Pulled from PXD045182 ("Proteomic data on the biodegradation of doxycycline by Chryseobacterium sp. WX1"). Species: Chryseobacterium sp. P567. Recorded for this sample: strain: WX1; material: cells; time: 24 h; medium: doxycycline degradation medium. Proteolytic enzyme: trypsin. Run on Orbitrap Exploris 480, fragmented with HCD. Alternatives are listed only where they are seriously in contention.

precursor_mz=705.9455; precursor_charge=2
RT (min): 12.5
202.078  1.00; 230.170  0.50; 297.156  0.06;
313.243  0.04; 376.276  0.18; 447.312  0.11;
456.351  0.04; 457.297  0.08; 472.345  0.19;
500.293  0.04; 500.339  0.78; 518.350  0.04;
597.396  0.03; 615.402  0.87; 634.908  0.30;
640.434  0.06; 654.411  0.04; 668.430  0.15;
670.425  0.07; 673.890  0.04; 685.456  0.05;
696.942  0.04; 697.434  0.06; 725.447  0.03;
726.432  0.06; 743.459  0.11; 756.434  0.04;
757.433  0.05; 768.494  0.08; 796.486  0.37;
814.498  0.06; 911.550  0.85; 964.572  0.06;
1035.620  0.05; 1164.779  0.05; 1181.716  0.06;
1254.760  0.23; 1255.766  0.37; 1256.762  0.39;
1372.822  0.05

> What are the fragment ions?
376.28: y1 +K[TMT6plex] | 447.31: y2 +A | 518.35: y3 +A | 615.40: y4 +P | 743.46: y5 +Q | 814.50: y6 +A | 911.55: y7 +P | 634.91: y8²⁺ +K[TMT6plex] | 670.43: y9²⁺ +A | 500.34: b3 +AAK[TMT6plex] | 597.40: b4 +P | 668.43: b5 +A | 796.49: b6 +Q | 964.57: b8 +PA | 1035.62: b9 +A | 726.43: y5-NH3 | 472.35: a3 | 640.43: a5 | 768.49: a6 | 696.94: prec-H2O²⁺ | 697.43: prec-NH3²⁺ | 297.16: int. PAQ | 654.41: int. K[TMT6plex]PAQ | 230.17: whole tag

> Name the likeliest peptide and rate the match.
  AAK[TMT6plex]PAQPAAK[TMT6plex] (0.99)

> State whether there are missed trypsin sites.
Missed cleavages: none.

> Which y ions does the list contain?
y1, y2, y3, y4, y5, y6, y7, y8 and y9.